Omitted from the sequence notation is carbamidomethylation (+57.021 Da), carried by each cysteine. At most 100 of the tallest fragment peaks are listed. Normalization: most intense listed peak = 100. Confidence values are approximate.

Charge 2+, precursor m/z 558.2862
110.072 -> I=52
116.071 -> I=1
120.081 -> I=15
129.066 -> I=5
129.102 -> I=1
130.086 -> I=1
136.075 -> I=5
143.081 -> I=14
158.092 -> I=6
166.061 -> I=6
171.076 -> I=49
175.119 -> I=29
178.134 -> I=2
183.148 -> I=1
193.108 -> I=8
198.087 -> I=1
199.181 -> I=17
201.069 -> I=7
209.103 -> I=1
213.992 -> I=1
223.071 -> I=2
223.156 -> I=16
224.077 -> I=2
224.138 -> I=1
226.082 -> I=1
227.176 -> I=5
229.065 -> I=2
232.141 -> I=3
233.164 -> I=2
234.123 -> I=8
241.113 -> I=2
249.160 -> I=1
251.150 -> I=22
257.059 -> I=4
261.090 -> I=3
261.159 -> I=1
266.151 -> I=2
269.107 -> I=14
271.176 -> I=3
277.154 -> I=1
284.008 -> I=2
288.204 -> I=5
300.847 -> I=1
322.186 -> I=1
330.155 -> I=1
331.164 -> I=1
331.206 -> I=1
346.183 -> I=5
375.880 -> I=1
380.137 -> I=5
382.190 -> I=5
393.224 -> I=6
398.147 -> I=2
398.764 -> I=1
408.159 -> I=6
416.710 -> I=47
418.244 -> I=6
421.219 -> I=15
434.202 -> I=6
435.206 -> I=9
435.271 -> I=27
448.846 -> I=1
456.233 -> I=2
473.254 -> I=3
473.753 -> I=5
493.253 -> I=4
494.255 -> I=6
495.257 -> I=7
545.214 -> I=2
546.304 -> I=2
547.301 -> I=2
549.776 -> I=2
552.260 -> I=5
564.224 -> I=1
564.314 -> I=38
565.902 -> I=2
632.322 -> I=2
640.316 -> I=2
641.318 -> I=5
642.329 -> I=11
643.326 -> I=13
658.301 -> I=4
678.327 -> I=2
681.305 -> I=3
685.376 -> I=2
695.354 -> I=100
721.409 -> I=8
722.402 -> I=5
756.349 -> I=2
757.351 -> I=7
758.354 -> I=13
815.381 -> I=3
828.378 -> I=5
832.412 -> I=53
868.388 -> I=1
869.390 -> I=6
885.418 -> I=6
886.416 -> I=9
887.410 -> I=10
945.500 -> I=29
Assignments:
* 175.119 = y1 +R
* 288.204 = y2 +L
* 435.271 = y3 +F
* 564.314 = y4 +E
* 695.354 = y5 +M
* 832.412 = y6 +H
* 416.710 = y6++
* 945.500 = y7 +L
* 473.254 = y7++
* 171.076 = b1 +[Acetyl]-Q
* 421.219 = b3 +LH
* 552.260 = b4 +M
* 681.305 = b5 +E
* 828.378 = b6 +F
* 158.092 = y1-NH3
* 271.176 = y2-NH3
* 418.244 = y3-NH3
* 546.304 = y4-H2O
* 678.327 = y5-NH3
* 815.381 = y6-NH3
* 266.151 = b2-H2O
* 143.081 = a1
* 393.224 = a3
* 549.776 = prec-NH3++
* 223.156 = internal LH-CO
* 233.164 = internal FL-CO
* 241.113 = internal HM-CO
* 251.150 = internal LH
* 261.090 = internal ME
* 261.159 = internal FL
* 269.107 = internal HM
* 380.137 = internal HME-H2O
* 382.190 = internal LHM
* 398.147 = internal HME
* 408.159 = internal MEF
* 545.214 = internal HMEF
* 110.072 = H immonium
* 120.081 = F immonium
Best match: [Acetyl]-QLHMEFLR, 0.99
Modified residues: acetylation on the N-terminus | Mass error: -1.3 ppm | Bond coverage: 7 of 7 | Taxon: Homo sapiens

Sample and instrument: Source species: Homo sapiens. Cleaved with trypsin. Fragmentation | HCD.